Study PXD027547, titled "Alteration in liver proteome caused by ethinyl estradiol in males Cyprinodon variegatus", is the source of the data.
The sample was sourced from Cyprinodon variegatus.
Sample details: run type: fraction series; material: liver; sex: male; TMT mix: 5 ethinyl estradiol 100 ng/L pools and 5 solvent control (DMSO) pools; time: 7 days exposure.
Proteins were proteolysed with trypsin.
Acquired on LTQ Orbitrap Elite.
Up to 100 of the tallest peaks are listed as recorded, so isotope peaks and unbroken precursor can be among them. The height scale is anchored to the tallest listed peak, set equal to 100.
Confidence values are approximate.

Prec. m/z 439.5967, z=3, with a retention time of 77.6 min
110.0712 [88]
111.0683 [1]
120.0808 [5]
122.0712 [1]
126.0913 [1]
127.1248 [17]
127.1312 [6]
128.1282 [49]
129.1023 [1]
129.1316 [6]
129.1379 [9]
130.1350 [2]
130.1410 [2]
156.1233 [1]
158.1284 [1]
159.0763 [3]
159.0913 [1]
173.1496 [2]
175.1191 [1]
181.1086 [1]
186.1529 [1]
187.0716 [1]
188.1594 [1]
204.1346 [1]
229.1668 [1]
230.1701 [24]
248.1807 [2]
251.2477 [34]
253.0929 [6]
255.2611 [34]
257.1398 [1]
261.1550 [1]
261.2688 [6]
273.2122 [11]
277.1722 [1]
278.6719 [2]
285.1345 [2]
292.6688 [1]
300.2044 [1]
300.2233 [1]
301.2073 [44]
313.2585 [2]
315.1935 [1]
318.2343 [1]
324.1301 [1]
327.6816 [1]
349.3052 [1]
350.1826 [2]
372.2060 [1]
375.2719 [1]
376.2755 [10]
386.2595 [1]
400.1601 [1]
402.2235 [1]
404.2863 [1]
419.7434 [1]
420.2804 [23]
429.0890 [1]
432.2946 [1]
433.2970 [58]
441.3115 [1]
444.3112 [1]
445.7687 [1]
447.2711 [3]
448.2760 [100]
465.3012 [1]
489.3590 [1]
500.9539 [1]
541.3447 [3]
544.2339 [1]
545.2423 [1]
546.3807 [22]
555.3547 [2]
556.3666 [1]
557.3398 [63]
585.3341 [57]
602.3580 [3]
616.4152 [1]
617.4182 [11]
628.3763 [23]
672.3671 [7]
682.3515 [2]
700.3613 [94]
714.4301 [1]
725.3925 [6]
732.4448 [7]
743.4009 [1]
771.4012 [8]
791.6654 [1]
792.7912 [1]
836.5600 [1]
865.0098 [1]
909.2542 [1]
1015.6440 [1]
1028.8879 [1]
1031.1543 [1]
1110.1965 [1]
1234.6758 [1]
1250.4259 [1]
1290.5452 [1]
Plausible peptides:
* [TMT6plex]-AFHDALGK[TMT6plex], near certain
Calculated monoisotopic mass: 1315.7654 Da; Precursor error: +2.2 ppm; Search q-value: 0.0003; Protein match: ATP synthase peripheral stalk subunit OSCP, mitochondrial (A0A3Q2D994)
Peak assignments:
110.0712,Imm-H
120.0808,Imm-F
127.1248,reporter ion
127.1312,reporter ion
128.1282,reporter ion
129.1316,reporter ion
129.1379,reporter ion
130.1350,reporter ion
130.1410,reporter ion
159.0763,internal-DA-CO
187.0716,internal-DA
230.1701,cleaved tag
253.0929,internal-HD
257.1398,internal-FH-CO
273.2122,a1+
285.1345,internal-FH
301.2073,b1+
324.1301,internal-HDA
376.2755,y1+
400.1601,internal-FHD
420.2804,a2+
433.2970,y2+
448.2760,b2+
546.3807,y3+
557.3398,a3+
585.3341,b3+
617.4182,y4+
672.3671,a4+
682.3515,b4-H2O+
700.3613,b4+
714.4301,y5-H2O+
732.4448,y5+
743.4009,a5+
771.4012,b5+